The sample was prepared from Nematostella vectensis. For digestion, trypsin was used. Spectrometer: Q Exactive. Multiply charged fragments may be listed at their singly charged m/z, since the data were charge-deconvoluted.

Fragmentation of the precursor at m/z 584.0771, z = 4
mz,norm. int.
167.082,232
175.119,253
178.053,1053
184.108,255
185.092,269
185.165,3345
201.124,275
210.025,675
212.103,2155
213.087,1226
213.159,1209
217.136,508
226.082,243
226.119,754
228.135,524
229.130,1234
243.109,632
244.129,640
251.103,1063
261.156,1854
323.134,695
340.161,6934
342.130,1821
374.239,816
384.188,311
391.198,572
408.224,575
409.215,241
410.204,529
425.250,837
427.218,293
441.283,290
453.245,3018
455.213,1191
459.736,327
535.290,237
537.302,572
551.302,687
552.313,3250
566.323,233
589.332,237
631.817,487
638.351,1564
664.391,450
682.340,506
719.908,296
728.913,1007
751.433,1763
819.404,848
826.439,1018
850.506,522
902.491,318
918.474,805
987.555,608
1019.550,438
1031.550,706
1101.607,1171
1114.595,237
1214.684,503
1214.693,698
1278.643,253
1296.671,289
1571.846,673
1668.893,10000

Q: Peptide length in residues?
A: Peptide length = 20 residues.

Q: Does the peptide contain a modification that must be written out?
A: None to report.

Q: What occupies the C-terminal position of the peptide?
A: K, that is, lysine.

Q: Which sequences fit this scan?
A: LVPNQIPDEIINHVITYLNK, probability 0.99

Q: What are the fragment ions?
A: 184.108 is int PN-28, 185.092 is int PD-28, 185.165 is a(2), 212.103 is int PN, 213.087 is int PD, 213.159 is b(2), 228.135 is int IN, 243.109 is int NQ, 244.129 is y(2)-17, 261.156 is y(2), 340.161 is int PNQ, 342.130 is int PDE, 374.239 is y(3), 391.198 is int YLN, 453.245 is int PNQI, 455.213 is int IPDE, 535.290 is b(5)-17, 537.302 is y(4), 551.302 is y(9)^2, 552.313 is b(5), 638.351 is y(5), 664.391 is y(11)^2, 682.340 is int PDEIIN, 719.908 is y(12)-18^2, 728.913 is y(12)^2, 751.433 is y(6), 826.439 is y(14)-17^2, 850.506 is y(7), 987.555 is y(8), 1101.607 is y(9), 1214.684 is b(11)-18, 1214.693 is y(10), 1571.846 is y(13), 1668.893 is y(14)

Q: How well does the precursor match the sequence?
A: The mass error is +0.1 ppm, as the calculated m/z is 584.0770.

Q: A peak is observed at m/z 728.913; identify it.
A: Identity of m/z 728.913: y(12)^2 - the last 12 residues (EIINHVITYLNK), charge 2+.

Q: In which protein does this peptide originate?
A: Peptidase M20 dimerisation domain-containing protein (NEMVEDRAFT_v1g183701, A7RZC0), residues 346 to 365 (shared; other genes: 1).

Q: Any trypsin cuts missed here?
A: None present.